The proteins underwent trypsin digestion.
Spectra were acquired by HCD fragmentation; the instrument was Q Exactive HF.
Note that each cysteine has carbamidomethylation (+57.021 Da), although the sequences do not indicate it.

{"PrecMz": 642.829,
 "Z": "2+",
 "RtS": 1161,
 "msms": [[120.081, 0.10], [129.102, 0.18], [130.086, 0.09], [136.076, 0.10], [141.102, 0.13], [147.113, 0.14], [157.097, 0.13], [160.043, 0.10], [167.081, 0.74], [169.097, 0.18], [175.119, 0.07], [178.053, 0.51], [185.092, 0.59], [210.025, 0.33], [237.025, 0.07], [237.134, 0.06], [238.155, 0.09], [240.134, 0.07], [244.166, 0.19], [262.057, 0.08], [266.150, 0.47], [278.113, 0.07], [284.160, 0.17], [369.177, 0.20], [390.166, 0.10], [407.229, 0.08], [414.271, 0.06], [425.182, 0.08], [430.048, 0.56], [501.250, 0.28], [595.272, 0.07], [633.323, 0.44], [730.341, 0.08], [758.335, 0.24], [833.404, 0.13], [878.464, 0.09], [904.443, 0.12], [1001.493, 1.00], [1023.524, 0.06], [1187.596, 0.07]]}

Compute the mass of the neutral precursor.
1283.643 Da, calculated as (m/z − 1.00728) × 2.

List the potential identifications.
1. PSVPAAEPEYPK, probability 99%

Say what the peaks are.
y9 = 1001.493, b2-18 = 167.081, b2 = 185.092, b3-18 = 266.150, y5 = 633.323, y9^2 = 501.250, PAAE internal = 369.177, y2 = 244.166, PA internal = 169.097, y1-18 = 129.102, b3 = 284.160, y1 = 147.113, PA-28 internal = 141.102, y7 = 833.404, a2 = 157.097, y8 = 904.443, PEY internal = 390.166, imm(Y) = 136.076, y1-17 = 130.086, y3 = 407.229, PAAEPE internal = 595.272, PAA internal = 240.134, y11 = 1187.596